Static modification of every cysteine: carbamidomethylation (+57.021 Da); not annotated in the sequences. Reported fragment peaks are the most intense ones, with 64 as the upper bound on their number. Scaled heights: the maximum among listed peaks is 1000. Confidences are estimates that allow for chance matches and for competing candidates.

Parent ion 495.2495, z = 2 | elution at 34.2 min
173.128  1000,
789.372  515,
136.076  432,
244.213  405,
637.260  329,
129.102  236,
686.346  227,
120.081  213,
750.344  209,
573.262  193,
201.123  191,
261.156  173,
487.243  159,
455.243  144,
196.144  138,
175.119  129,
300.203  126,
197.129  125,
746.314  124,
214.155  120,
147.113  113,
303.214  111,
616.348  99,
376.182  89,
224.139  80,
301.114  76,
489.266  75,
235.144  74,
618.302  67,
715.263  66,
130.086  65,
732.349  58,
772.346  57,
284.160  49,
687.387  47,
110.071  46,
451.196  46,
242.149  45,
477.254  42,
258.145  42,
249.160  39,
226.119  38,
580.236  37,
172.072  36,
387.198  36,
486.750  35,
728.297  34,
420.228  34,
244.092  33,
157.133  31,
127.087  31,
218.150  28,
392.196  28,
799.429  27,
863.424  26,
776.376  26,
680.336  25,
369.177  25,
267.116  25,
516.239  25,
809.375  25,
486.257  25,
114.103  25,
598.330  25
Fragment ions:
129.102: y1-H2O
130.086: y1-NH3
147.113: y1
173.128: a2
201.123: b2
258.145: b3
261.156: y2
301.114: internal GNE
376.182: y3
489.266: y4
732.349: y6
772.346: y7-NH3
789.372: y7
Assignment: SLGNELDNK, almost certain
Formula: C40H68N12O17 | Theoretical neutral mass: 988.4825 Da | Error: +1.9 ppm | Intensity explained: 37% | Backbone bonds with an ion: 6 of 8 | Neutral mass: 988.484 Da | Order not fixed by the main ion series: S1-L2, N4-E5
Likely co-fragmented peptide: QLLGEM(ox)ER (2+, m/z 496.25): y1 175.119, b2 242.149, y3 451.196, y4 580.236, y5 637.260, y6 750.344, y7 863.424

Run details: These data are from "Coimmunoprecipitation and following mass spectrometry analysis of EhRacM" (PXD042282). Sample species: Entamoeba histolytica HM-1:IMSS. Sample conditions: strain: HM-1:IMSS; material: trophozoites; genotype: empty vector (pEhEx-HA mock); treatment: DSP crosslinking; medium: BIS medium; extract: anti-HA co-immunoprecipitation eluate. Cleaved with trypsin. The spectra were recorded on Orbitrap Fusion Lumos.